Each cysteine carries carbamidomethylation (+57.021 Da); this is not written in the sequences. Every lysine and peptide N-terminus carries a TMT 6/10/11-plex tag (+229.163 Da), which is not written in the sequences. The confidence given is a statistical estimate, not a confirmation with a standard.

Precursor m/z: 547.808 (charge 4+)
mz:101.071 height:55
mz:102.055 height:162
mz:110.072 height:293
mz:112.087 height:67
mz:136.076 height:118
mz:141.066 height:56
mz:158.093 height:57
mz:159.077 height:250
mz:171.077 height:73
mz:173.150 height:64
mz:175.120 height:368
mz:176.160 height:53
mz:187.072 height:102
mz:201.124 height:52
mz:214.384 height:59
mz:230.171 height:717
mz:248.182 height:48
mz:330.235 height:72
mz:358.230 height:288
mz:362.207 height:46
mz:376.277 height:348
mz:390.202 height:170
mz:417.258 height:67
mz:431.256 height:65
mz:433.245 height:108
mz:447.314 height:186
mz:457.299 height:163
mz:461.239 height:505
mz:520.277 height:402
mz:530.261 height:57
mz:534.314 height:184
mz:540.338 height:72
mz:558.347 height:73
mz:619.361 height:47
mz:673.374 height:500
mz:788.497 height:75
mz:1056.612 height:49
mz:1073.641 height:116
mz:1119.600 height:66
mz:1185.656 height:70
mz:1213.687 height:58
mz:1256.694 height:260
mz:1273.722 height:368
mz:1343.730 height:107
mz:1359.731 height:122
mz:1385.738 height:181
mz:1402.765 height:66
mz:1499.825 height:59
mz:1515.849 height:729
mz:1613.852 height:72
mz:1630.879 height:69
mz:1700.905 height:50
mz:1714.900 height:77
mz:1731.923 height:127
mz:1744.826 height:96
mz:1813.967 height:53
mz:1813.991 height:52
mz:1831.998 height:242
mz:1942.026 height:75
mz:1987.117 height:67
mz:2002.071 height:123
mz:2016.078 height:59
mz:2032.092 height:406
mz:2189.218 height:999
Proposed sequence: QVTDLEAEREQKQR (99%)
Calculated monoisotopic mass: 2187.2013 Da; Cleavages seen: 9 of 13; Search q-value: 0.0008; From protein: TNFAIP3-interacting protein 1 (TNIP1, Q15025); Species: Homo sapiens; Order not shown by the fragments: A7-E8, R9-E10, Q11-Q13
Fragment matches:
imm(Q): 101.07
imm(E): 102.06
imm(R-NH3): 112.09
y1-NH3: 158.09
y1: 175.12
cleaved tag: 230.17
a1: 330.24
b1: 358.23
b2: 457.30
b3-H2O: 540.34
b3: 558.35
b4: 673.37
y4: 788.50
y6-NH3: 1056.61
y6: 1073.64
y7-NH3: 1185.66
y8-NH3: 1256.69
y8: 1273.72
y9-NH3: 1385.74
y9: 1402.77
y10: 1515.85
y11-NH3: 1613.85
y11: 1630.88
y12-NH3: 1714.90
y12: 1731.92
y13-NH3: 1813.97

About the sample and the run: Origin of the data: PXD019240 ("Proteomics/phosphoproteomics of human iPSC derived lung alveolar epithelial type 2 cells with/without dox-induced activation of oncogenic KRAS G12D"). Biological source: Homo sapiens. Sample conditions: strain: iPSC line with NKX2-1 GFP and SFTPC tdTomato reporters; material: iPSC-derived alveolar epithelial type 2 cells; genotype: doxycycline-inducible KRAS G12D in AAVS1; extract: whole proteome; tmt mix: doxycycline vs vehicle. Proteolysis: trypsin. Instrument | Q Exactive HF-X. Charge deconvolution was applied to those fragments whose charge was readable.